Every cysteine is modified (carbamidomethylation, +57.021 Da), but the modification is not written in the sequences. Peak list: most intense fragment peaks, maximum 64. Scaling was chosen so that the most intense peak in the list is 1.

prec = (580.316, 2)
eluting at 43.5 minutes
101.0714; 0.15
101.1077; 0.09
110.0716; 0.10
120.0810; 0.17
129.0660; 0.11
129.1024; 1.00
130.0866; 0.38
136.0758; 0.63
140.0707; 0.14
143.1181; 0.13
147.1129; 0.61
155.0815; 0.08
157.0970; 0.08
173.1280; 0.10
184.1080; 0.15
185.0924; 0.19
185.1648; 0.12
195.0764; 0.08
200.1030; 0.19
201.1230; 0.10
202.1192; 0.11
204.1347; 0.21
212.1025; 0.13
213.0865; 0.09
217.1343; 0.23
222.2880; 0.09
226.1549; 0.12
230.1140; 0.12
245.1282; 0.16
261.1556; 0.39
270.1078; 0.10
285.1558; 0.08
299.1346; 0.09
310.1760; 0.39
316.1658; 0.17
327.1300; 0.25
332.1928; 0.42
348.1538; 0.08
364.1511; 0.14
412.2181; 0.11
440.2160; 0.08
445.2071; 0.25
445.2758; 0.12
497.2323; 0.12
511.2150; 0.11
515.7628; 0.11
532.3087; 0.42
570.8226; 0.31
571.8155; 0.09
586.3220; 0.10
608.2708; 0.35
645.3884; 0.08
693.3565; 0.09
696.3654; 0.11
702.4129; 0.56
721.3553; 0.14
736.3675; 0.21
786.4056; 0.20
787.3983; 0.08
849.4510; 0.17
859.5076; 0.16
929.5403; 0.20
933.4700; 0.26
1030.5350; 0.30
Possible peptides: {"QTGGLGISIAGGK as its M+1 isotope": "probable"}
Bonds covered: 9 of 12
Protein: Protein scribble homolog (SCRIB, Q14160)
Protein positions: 734-746
Protein's organism: Homo sapiens
Neutral mass: 1158.617 Da (M+1 peak)
Fragment assignments: y1 147.11; y2 204.13; y3 261.16; y4 332.19; y5 445.28; y6 532.31; y7 645.39; y8 702.41; y11 929.54; b2 230.11; y1-H2O 129.10; y1-NH3 130.09; b2-H2O 212.10; b2-NH3 213.09; b3-NH3 270.11; b4-NH3 327.13; b5-NH3 440.22; b6-NH3 497.23; b8-H2O 696.37; a1 101.07; a2 202.12; parent-H2O^2+ 570.82; internal GGLG 285.16; imm. K 101.11

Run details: The sample was sourced from Homo sapiens. Sample details: material: liver tissue; method: LC-MS/MS, Q Exactive HF. Digestion enzyme: trypsin. The spectra were recorded with HCD fragmentation.